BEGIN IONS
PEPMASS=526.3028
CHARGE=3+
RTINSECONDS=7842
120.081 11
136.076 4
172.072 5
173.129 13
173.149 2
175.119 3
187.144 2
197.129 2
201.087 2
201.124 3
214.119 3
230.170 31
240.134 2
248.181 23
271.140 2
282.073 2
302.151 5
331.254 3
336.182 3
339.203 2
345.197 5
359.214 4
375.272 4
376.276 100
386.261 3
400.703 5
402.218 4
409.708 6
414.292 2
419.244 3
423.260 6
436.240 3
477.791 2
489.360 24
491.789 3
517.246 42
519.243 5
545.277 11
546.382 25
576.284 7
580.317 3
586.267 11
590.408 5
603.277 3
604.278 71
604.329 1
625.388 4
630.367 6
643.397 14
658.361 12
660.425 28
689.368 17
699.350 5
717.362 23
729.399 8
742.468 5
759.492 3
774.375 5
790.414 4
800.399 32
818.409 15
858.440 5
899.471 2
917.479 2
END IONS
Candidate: [TMT6plex]-EEGLAEETLK[TMT6plex]
Estimated probability: 90%
PTMs: a TMT 6/10/11-plex tag on the N-terminus and a TMT 6/10/11-plex tag on K10
Error: +6.6 ppm
Backbone bonds with an ion: 8 of 9
Protein: WASH complex subunit 4 (WASHC4, Q2M389)
Protein's organism: Homo sapiens
Observed mass: 1575.887 Da
Order taken from the database: E2-G3
Labelled peaks: whole tag = 230.170, b1 = 359.214, y1 = 376.276, y2 = 489.360, b3 = 545.277, y3 = 590.408, a4 = 630.367, b4 = 658.361, b5 = 729.399, b6 = 858.440

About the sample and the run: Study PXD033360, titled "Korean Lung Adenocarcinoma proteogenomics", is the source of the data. The sample originates from Homo sapiens. Experimental condition: material: lung tissue; clinical group: never-smoker lung adenocarcinoma without EGFR or ALK alteration; extract: tryptic peptides, high-pH reversed-phase fraction, global proteome; fraction: 9. The digesting enzyme was trypsin. Instrument: Q Exactive, HCD.